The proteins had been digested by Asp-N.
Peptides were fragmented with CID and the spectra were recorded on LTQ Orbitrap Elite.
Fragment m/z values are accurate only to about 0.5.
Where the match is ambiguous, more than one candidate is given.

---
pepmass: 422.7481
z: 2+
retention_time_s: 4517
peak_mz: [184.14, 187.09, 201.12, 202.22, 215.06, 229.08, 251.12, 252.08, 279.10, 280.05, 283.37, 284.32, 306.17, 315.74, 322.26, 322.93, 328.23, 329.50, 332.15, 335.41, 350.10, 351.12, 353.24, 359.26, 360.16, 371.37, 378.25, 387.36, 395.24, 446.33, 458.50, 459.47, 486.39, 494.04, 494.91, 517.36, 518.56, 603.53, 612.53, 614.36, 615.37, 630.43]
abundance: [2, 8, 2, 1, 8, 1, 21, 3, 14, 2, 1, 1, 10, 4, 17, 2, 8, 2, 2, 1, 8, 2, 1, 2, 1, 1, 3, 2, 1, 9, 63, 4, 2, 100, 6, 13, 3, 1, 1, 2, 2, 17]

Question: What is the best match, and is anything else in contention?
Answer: DVLASIRA (prob. 95%); else DVLASAIR (prob. 5%)
The fragments do not clearly separate these candidates.

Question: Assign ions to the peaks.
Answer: 630.43 -> y6, 517.36 -> y5, 446.33 -> y4, 328.23 -> b3, 187.09 -> a2, 215.06 -> b2, 315.74 -> y6(2+), 378.25 -> b7(2+), 518.56 -> y5 M+1, 359.26 -> y3

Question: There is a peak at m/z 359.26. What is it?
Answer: The identity of the m/z 359.26 peak is y3: the last 3 residues (IRA), charge 1+.

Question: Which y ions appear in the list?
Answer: y3, y4, y5 and y6.